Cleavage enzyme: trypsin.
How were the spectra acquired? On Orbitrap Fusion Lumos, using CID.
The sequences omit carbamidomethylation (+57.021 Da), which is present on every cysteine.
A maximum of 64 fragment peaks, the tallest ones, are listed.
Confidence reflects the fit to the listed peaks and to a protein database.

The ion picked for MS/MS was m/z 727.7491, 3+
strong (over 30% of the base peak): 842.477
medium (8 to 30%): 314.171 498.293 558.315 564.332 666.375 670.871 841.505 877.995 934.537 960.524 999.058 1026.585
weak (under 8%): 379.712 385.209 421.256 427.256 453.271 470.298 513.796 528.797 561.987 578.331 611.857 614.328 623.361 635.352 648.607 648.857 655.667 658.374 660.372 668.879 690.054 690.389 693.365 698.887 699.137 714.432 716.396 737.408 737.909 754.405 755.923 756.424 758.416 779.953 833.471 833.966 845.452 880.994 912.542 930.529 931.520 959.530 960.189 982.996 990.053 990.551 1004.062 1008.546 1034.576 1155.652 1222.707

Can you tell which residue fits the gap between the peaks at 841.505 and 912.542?
Subtraction gives 71.037, which matches the residue mass of alanine (A) (71.037).

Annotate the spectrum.
y3 at 421.256, y4 at 558.315, y7 at 841.505, y8 at 912.542, y9 at 1026.585, y9^2+ at 513.796, y11 at 1222.707, y11^2+ at 611.857, y12^2+ at 668.879, y13^2+ at 737.408, y15^2+ at 842.477, y16^2+ at 877.995, y17^2+ at 934.537, y17^3+ at 623.361, y18^2+ at 999.058, y18^3+ at 666.375, y19^2+ at 1034.576, y19^3+ at 690.054, b3 at 314.171, b4 at 427.256, b5 at 498.293, b9 at 959.530, b10^2+ at 528.797, b11 at 1155.652, b11^2+ at 578.331, b12^2+ at 635.352, b13^2+ at 670.871, b15^2+ at 755.923, b17^2+ at 880.994, b18^2+ at 930.529, b19^2+ at 1004.062, y15-NH3^2+ at 833.966, y18-H2O^2+ at 990.053, y18-NH3^2+ at 990.551, a5 at 470.298, internal-AELA at 385.209, y19^3+ isotope at 690.389, y13^2+ isotope at 737.909, b15^2+ isotope at 756.424

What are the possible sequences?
{"LAELAPLHNPVNALGIHVFR": 0.99}